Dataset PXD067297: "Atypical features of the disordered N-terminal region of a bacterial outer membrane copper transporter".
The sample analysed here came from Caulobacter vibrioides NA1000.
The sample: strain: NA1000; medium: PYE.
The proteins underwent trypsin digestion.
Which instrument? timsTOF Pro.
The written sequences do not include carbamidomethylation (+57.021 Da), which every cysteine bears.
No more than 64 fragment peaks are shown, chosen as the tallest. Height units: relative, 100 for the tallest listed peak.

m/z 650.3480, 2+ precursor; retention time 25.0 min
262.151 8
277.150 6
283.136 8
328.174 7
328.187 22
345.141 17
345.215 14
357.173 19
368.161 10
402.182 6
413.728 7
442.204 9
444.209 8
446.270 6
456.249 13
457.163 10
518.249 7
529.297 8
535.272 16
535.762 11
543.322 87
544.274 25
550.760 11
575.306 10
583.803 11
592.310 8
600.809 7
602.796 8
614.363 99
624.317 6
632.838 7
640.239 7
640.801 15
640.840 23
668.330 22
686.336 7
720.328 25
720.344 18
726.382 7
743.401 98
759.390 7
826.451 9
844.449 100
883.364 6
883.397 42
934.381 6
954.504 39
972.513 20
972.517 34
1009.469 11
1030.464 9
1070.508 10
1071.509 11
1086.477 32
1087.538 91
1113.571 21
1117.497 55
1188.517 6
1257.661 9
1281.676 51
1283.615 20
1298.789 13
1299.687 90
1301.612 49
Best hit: VLDQTEAPALSR (confidence 0.99)
Modifications: none
Monoisotopic mass: 1298.6830 Da
Mass error: -1.2 ppm
Explained intensity: 57%
Bonds covered: 9 of 11
Protein: HipA-related phosphatidylinositol 3/4-kinase (CCNA_02821, A0A0H3CA27)
Residues: 280-291
Protein's organism: Caulobacter vibrioides
Observed mass: 1298.681 Da
Order taken from the database: A9-L10, S11-R12
Assigned peaks:
262.151 8 y2
277.150 6 ?
283.136 8 ?
328.174 7 ?
328.187 22 b3
345.141 17 int. DQT
345.215 14 ?
357.173 19 ?
368.161 10 ?
402.182 6 ?
413.728 7 y8-H2O(2+)
442.204 9 ?
444.209 8 ?
446.270 6 y4
456.249 13 b4
457.163 10 ?
518.249 7 ?
529.297 8 ?
535.272 16 y10-H2O(2+)
535.762 11 y10-NH3(2+)
543.322 87 y5
544.274 25 y10(2+)
550.760 11 ?
575.306 10 ?
583.803 11 ?
592.310 8 ?
600.809 7 y11(2+)
602.796 8 ?
614.363 99 y6
624.317 6 ?
632.838 7 ?
640.239 7 ?
640.801 15 ?
640.840 23 ?
668.330 22 b6-H2O
686.336 7 b6
720.328 25 ?
720.344 18 ?
726.382 7 y7-NH3
743.401 98 y7
759.390 7 ?
826.451 9 y8-H2O
844.449 100 y8
883.364 6 ?
883.397 42 ?
934.381 6 ?
954.504 39 y9-H2O
972.513 20 y9
972.517 34 ?
1009.469 11 ?
1030.464 9 ?
1070.508 10 y10-NH3
1071.509 11 y10-NH3 13C
1086.477 32 ?
1087.538 91 y10
1113.571 21 ?
1117.497 55 ?
1188.517 6 ?
1257.661 9 ?
1281.676 51 ?
1283.615 20 ?
1298.789 13 ?
1299.687 90 prec
1301.612 49 ?
Further peaks fit a co-eluting peptide: IASFYQSCTPK (2+), giving 345.215 -> y3, 883.397 -> y7, 1030.464 -> y8, 1117.497 -> y9